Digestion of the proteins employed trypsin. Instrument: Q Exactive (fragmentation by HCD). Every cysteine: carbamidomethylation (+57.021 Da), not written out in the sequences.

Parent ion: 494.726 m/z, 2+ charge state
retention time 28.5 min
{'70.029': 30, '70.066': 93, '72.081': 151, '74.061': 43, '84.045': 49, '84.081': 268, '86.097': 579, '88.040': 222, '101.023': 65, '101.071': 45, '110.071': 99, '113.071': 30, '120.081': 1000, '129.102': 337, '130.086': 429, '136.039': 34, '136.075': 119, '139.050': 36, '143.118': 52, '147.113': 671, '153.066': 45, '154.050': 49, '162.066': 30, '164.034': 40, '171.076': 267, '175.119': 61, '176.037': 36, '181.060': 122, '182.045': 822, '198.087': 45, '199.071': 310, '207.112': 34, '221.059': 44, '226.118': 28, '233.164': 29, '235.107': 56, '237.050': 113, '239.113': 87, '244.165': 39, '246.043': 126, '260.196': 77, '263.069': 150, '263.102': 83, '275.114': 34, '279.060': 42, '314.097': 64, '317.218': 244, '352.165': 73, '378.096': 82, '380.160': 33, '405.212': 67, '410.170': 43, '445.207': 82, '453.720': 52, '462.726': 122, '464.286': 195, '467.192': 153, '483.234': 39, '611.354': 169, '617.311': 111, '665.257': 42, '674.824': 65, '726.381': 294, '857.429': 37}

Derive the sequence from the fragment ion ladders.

The precursor ion (m/z 494.726, charge 2+) has a neutral mass of 987.437 Da.

Series: y; read from: C-terminus; start: water plus a proton (19.018):
y1 147.113: +128.095 = K
y2 260.196: +113.083 = L/I
y3 317.218: +57.022 = G
y4 464.286: +147.068 = F
y5 611.354: +147.068 = F
y6 726.381: +115.027 = D
MH+ exceeds the last y ion by 262.06, corresponding to maybe D + M(+15.99), or M + M; order not shown

The b ions, taken from the N-terminus, build up from a proton (1.007):
b2 263.069: +262.062 = maybe D + M(+15.99), or M + M; order not shown
b3 378.096: +115.027 = D

From these steps alone: <262.062>DFFGLK. Any L could be I.

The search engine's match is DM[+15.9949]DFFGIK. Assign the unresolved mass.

262.062: DM[+15.9949], 262.062 by calculation
Its calculated mass is 987.437 Da, and the precursor gives 987.437.

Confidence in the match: 0.99
Assignments: [(84.081, "immonium K-NH3"), (86.097, "immonium L/I"), (88.040, "a1"), (120.081, "immonium F"), (129.102, "y1-H2O"), (130.086, "y1-NH3"), (147.113, "y1"), (199.071, "b2-CH4SO"), (235.107, "DF-CO internal"), (260.196, "y2"), (263.069, "b2"), (263.102, "DF internal"), (314.097, "b3-CH4SO"), (317.218, "y3"), (352.165, "FFG internal"), (378.096, "b3"), (410.170, "DFF internal"), (462.726, "p-CH4SO(2+)"), (464.286, "y4"), (467.192, "DFFG internal"), (611.354, "y5"), (665.257, "b6-CH4SO"), (726.381, "y6")]